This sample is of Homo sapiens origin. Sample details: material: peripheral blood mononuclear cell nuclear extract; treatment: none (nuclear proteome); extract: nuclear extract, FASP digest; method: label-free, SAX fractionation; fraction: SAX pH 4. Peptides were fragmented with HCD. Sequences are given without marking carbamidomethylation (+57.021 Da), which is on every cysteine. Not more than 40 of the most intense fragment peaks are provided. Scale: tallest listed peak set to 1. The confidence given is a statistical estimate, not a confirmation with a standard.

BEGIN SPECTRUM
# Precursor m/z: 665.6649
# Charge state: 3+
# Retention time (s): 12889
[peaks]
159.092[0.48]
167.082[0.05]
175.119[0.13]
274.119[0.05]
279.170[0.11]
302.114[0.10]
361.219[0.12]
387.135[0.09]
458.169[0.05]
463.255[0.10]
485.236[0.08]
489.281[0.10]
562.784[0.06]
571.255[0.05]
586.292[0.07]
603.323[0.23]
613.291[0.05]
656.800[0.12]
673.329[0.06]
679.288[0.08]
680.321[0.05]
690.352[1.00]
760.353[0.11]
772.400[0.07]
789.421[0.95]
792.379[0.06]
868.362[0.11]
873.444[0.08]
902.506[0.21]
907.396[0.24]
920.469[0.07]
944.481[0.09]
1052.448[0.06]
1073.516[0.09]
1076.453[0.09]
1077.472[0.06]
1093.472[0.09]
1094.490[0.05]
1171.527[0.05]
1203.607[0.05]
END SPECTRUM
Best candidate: FTGNCVIDWLVSNQSVR
Match confidence: very high
Mods: only the fixed ones; Chemical formula: C87H135N25O27S; Intensity explained: 72%; Bonds covered: 10 of 16; Taxon: Homo sapiens; Precursor neutral mass: 1993.973 Da; Order not fixed by the main ion series: F1-V6, S15-V16
Peak annotations: imm(W) (159.09), y1 (175.12), int(DW-CO) (274.12), int(DW) (302.11), y3 (361.22), y4 (489.28), y5-NH3 (586.29), y5 (603.32), y6-NH3 (673.33), b6 (679.29), y6 (690.35), y7-NH3 (772.40), y7 (789.42), b7 (792.38), y8 (902.51), b8 (907.40), b9-NH3 (1076.45), b9 (1093.47), y10 (1203.61)